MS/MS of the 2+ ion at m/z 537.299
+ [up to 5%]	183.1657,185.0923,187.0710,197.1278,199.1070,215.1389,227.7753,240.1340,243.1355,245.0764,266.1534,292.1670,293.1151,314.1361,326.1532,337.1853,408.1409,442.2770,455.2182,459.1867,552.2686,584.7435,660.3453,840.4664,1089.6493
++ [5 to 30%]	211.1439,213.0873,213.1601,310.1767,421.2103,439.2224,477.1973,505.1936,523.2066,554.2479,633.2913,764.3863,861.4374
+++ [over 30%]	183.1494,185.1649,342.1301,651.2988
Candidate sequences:
1. VIPLPDEYK (99%)
Elemental formula: C51H80N10O15
Explained intensity: 90%
Cleavages seen: 6 of 8
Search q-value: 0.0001
Residues the ladder does not order: V1-I2, Y8-K9
Peaks accounted for:
183.1494  internal IP-CO
185.0923  internal PD-CO
185.1649  a2
211.1439  internal IP
213.0873  internal PD
213.1601  b2
245.0764  internal DE
292.1670  y2-H2O
293.1151  internal EY
310.1767  y2
326.1532  y5 2+
342.1301  internal PDE
408.1409  internal DEY
421.2103  y3-H2O
439.2224  y3
455.2182  internal LPDE
505.1936  internal PDEY
552.2686  internal PLPDE
554.2479  y4
633.2913  y5-H2O
651.2988  y5
764.3863  y6
861.4374  y7

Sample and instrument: Enzymatic digestion was performed using trypsin. Instrument used: Q Exactive. Fragmentation used: HCD.